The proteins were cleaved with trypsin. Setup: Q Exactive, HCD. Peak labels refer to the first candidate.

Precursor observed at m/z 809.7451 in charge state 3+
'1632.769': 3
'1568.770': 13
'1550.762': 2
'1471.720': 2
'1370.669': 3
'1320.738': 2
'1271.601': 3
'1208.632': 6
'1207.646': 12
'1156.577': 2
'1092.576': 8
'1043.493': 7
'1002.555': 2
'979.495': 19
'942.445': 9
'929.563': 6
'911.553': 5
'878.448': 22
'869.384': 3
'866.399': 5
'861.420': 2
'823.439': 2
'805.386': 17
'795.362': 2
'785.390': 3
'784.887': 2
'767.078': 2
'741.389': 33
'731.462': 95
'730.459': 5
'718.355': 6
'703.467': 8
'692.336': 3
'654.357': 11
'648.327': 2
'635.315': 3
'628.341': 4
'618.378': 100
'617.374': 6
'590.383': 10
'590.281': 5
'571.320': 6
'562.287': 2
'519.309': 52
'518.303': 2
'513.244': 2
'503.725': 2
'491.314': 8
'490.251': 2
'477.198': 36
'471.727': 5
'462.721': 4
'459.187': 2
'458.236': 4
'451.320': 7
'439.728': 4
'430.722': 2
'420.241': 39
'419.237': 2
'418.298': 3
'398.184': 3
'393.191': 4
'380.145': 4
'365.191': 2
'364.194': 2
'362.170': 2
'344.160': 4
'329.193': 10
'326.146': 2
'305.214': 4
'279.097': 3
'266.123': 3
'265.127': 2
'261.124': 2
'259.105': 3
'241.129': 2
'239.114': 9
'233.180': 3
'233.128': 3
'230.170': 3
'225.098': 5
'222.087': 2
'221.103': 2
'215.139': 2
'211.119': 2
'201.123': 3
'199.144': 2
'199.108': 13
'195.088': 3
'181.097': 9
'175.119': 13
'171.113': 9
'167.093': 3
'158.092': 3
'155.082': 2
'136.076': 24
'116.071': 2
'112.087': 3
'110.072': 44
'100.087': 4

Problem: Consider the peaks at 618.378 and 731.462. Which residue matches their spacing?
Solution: The difference is 113.084, which corresponds to leucine or isoleucine (L/I), residue mass 113.084.

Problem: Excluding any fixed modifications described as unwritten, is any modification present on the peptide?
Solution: Yes. To report: a TMTpro tag on the N-terminus, oxidation on M13 and oxidation on M17.

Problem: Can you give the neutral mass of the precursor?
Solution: The calculation (m/z − 1.00728) × 3 returns 2426.213 Da.

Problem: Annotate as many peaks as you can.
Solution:
m/z 110.072: H immonium
m/z 112.087: R-NH3 immonium
m/z 136.076: Y immonium
m/z 158.092: y1-NH3
m/z 171.113: int. PT-CO
m/z 175.119: y1
m/z 181.097: int. PT-H2O
m/z 199.108: int. PT
m/z 199.144: int. VV
m/z 211.119: int. TH-CO
m/z 215.139: int. IT
m/z 221.103: int. TH-H2O
m/z 225.098: int. HS
m/z 239.114: int. TH
m/z 279.097: int. YD
m/z 305.214: whole tag
m/z 326.146: int. THS
m/z 329.193: y3-CH4SO
m/z 344.160: int. PTY-H2O
m/z 362.170: int. PTY
m/z 380.145: int. TYD
m/z 393.191: y3
m/z 420.241: b1
m/z 458.236: y4-CH4SO
m/z 471.727: y8-CH4SO^2
m/z 477.198: int. PTYD
m/z 491.314: a2
m/z 503.725: y8^2
m/z 519.309: b2
m/z 571.320: y5-CH4SO
m/z 590.281: int. PTYDI
m/z 590.383: a3
m/z 618.378: b3
m/z 635.315: y5
m/z 703.467: a4
m/z 718.355: y6-CH4SO
m/z 731.462: b4
m/z 805.386: y7-CH4SO
m/z 823.439: b12^2
m/z 869.384: y7
m/z 911.553: b6-H2O
m/z 929.563: b6
m/z 942.445: y8-CH4SO
m/z 1043.493: y9-CH4SO
m/z 1156.577: y10-CH4SO
m/z 1207.646: b8
m/z 1271.601: y11-CH4SO
m/z 1320.738: b9
m/z 1632.769: y14-CH4SO

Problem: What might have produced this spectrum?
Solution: (tmtpro)-DVVLPTYDITHSM(ox)LEAM(ox)R (prob. 99%)

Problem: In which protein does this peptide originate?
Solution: Protein O-glucosyltransferase 3 (POGLUT3, Q7Z4H8), residues 270 to 287.